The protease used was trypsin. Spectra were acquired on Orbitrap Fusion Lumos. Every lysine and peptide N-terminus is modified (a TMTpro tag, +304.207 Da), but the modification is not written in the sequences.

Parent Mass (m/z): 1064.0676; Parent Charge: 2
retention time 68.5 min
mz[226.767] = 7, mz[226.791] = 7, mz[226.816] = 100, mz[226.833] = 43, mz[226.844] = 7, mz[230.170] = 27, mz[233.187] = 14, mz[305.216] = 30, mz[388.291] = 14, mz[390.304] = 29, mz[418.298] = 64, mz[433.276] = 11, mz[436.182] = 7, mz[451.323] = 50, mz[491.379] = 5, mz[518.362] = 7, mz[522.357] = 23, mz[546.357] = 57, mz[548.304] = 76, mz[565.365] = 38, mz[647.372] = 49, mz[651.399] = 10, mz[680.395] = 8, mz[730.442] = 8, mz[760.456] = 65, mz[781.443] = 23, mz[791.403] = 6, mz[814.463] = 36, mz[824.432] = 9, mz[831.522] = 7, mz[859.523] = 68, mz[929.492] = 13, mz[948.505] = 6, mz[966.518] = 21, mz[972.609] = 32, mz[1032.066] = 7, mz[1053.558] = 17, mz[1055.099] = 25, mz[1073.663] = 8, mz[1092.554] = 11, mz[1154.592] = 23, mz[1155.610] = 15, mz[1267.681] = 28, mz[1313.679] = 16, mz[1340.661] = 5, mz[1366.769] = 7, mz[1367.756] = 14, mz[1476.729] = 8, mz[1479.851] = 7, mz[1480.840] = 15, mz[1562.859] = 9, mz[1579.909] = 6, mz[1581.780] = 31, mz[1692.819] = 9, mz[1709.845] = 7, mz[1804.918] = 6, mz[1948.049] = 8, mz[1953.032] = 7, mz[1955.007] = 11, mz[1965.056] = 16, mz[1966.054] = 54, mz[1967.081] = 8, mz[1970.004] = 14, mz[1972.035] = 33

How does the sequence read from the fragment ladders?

The precursor ion (m/z 1064.0676, charge 2+) has a neutral mass of 2126.121 Da.

Reading the y ions from the C-terminus, with water plus a proton (19.018) as the start:
y1 451.323: +432.305 = K(+304.21)
y2 522.357: +71.034 = A
y3 651.399: +129.042 = E
y4 814.463: +163.064 = Y
y5 929.492: +115.029 = D
y6 1092.554: +163.062 = Y
y8 1340.661: +248.107 = a gap that fits F + T (order open)
y ion 1581.780: +241.119 = a gap (residues unknown)
y ion 1709.845: +128.065 = Q
From the end of the y ladder to the whole peptide (MH+): 417.28 = L/I with the terminal +304.21

b series | from N-terminus | start H+ (1.007):
b1 418.298: +417.291 = L/I with the terminal +304.21
b2 546.357: +128.059 = Q
b4 730.442: +184.085 = a gap that fits P + S (order open)
b ion 1313.679: +583.237 = a gap (residues unknown)
b ion 1476.729: +163.050 = Y
MH+ minus water minus the last b ion: 632.39 = a gap (residues unknown)

Joining the ladders at b 730.442 and y 1340.661: 57.03 = G

What the steps support is LQ<gap 184.085>G<gap 248.107>YDYEAK; they leave the rest open. Any L could be I.

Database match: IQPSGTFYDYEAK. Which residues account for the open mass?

The gap of 184.085 is PS, calculated 184.085.
The gap of 248.107 is TF, calculated 248.116.
The whole peptide comes to 2126.118 Da, against 2126.121 measured.

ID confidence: 99%
Peak identities: 451.323 = y1, 522.357 = y2, 651.399 = y3, 814.463 = y4, 929.492 = y5, 1092.554 = y6, 1340.661 = y8, 1581.780 = y11, 791.403 = y11++, 1709.845 = y12, 418.298 = b1, 546.357 = b2, 730.442 = b4, 1313.679 = b9, 1476.729 = b10, 1692.819 = y12-NH3, 390.304 = a1, 518.362 = a2, 305.216 = intact tag
Looks chimeric with: GADVLVLTSGQTDNK, charge 2, m/z 1063.60; its peaks: 433.276 = b2, 548.304 = b3, 565.365 = y2, 647.372 = b4, 760.456 = b5, 781.443 = y4, 859.523 = b6, 966.518 = y6, 972.609 = b7, 1154.592 = y8, 1267.681 = y9